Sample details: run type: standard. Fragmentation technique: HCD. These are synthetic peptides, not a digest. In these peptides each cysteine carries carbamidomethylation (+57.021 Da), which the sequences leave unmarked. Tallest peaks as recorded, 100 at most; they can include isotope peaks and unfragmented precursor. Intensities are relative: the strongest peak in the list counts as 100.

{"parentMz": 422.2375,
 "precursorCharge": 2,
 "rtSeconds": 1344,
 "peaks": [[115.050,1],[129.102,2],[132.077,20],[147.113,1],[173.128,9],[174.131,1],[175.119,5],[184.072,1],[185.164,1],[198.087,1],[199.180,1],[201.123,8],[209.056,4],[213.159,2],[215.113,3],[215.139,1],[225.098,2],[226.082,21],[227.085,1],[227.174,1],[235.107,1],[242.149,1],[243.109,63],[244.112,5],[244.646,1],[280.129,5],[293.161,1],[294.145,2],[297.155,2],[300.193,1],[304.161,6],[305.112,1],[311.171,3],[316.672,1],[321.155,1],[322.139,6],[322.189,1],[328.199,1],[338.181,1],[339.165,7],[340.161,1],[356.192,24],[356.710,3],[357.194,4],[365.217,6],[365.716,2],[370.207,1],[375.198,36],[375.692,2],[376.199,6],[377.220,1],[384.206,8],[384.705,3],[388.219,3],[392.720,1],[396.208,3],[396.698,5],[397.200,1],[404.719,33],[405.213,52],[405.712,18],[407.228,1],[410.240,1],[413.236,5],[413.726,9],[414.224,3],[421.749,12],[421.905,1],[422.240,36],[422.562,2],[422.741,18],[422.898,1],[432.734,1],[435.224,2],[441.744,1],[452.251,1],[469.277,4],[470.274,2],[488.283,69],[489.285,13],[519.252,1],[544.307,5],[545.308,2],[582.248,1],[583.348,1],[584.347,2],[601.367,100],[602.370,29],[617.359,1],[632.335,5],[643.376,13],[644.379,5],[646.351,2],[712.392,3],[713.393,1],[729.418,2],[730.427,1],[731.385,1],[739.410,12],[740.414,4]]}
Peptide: NQLLAER (almost certain)
PTMs: none; Formula: C35H62N12O12; Precursor error: -0.7 ppm; Share of listed intensity explained: 63%; Precursor neutral mass: 842.460 Da
Peak assignments:
* 175.119 = y1
* 304.161 = y2
* 375.198 = y3
* 488.283 = y4
* 244.646 = y4^2+
* 601.367 = y5
* 729.418 = y6
* 365.217 = y6^2+
* 243.109 = b2
* 356.192 = b3
* 469.277 = b4
* 470.274 = y4-H2O
* 712.392 = y6-NH3
* 225.098 = b2-H2O
* 226.082 = b2-NH3
* 338.181 = b3-H2O
* 339.165 = b3-NH3
* 452.251 = b4-NH3
* 215.113 = a2
* 328.199 = a3
* 413.236 = prec-H2O^2+
* 413.726 = prec-NH3^2+
* 422.240 = prec^2+
* 199.180 = int(LL-CO)
* 227.174 = int(LL)
* 242.149 = int(QL)
* 227.085 = b2-NH3 isotope
* 244.112 = b2 isotope
* 357.194 = b3 isotope
* 365.716 = y6^2+ isotope
* 376.199 = y3 isotope
* 414.224 = prec-NH3^2+ isotope
* 422.741 = prec^2+ isotope
* 489.285 = y4 isotope
* 602.370 = y5 isotope
* 713.393 = y6-NH3 isotope
* 730.427 = y6 isotope
Likely interfering peptide: TVVGVPSGK, charge 2, m/z 422.25; its peaks: y1 147.113, b2 201.123, b3 300.193, y4 388.219, y6 544.307, y7 643.376